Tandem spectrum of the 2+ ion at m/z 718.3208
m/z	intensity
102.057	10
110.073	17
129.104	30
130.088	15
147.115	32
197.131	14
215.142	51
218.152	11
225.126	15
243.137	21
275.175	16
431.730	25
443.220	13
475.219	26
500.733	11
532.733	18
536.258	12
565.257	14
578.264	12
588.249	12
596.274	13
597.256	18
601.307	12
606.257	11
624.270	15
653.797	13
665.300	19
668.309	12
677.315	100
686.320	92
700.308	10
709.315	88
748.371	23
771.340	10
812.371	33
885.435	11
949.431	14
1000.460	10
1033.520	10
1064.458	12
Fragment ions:
| m/z | ion |
|---|---|
| 102.057 | a1 |
| 110.073 | H immonium |
| 129.104 | y1-H2O |
| 130.088 | y1-NH3 |
| 147.115 | y1 |
| 215.142 | a2 |
| 218.152 | y2 |
| 225.126 | b2-H2O |
| 243.137 | b2 |
| 275.175 | y3 |
| 443.220 | y8-CH4SO 2+ |
| 475.219 | y8 2+ |
| 500.733 | y9-CH4SO 2+ |
| 532.733 | y9 2+ |
| 536.258 | y5 |
| 565.257 | y10-CH4SO 2+ |
| 588.249 | y10-H2O 2+ |
| 596.274 | a5 |
| 597.256 | y10 2+ |
| 606.257 | b5-H2O |
| 624.270 | b5 |
| 653.797 | y11 2+ |
| 665.300 | y6 |
| 686.320 | p-CH4SO 2+ |
| 709.315 | p-H2O 2+ |
| 748.371 | y7-CH4SO |
| 771.340 | b6 |
| 812.371 | y7 |
| 885.435 | y8-CH4SO |
| 949.431 | y8 |
| 1000.460 | y9-CH4SO |
| 1064.458 | y9 |
Possible sequences: {"ELEDHFENM(ox)GAK": "confident, 99%"}
Formula: C60H90N16O23S; Theoretical neutral mass: 1434.6085 Da; Neutral mass: 1434.627 Da; Cleavage: one end was not made by the enzyme; Residues whose order the peaks leave open: N8-M9

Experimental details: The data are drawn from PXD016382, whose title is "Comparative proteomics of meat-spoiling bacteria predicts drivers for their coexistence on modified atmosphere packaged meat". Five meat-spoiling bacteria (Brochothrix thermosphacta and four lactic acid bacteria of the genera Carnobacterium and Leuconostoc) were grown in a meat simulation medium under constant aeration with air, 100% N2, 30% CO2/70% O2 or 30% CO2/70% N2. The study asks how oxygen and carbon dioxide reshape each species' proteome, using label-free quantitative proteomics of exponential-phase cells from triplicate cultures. Sample details: material: bacterial cells; medium: meat simulation medium; time: exponential growth phase. Peptides were produced with trypsin as the protease. Fragmentation: HCD; instrument: Q Exactive HF-X.